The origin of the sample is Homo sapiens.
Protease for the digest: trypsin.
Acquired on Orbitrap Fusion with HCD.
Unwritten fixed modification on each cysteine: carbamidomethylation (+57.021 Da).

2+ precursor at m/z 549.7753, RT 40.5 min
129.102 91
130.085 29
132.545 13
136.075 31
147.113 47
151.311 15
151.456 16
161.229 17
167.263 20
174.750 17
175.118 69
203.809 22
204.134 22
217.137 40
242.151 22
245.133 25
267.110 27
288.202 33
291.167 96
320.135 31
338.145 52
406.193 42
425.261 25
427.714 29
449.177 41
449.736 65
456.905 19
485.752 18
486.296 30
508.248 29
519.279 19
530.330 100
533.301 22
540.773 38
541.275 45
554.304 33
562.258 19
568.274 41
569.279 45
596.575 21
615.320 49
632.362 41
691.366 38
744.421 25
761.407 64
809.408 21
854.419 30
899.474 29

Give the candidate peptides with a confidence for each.
1) EAHELLDSGK, probability 0.99

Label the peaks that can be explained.
129.102 y1-H2O | 130.085 y1-NH3 | 147.113 y1 | 204.134 y2 | 291.167 y3 | 320.135 b3-H2O | 338.145 b3 | 406.193 y4 | 449.177 b4-H2O | 449.736 y8++ | 519.279 y5 | 540.773 prec-H2O++ | 541.275 prec-H2O++ isotope | 562.258 b5-H2O | 632.362 y6 | 761.407 y7

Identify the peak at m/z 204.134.
mz=204.134; ion=y2; description=the last 2 residues (GK), charge 1+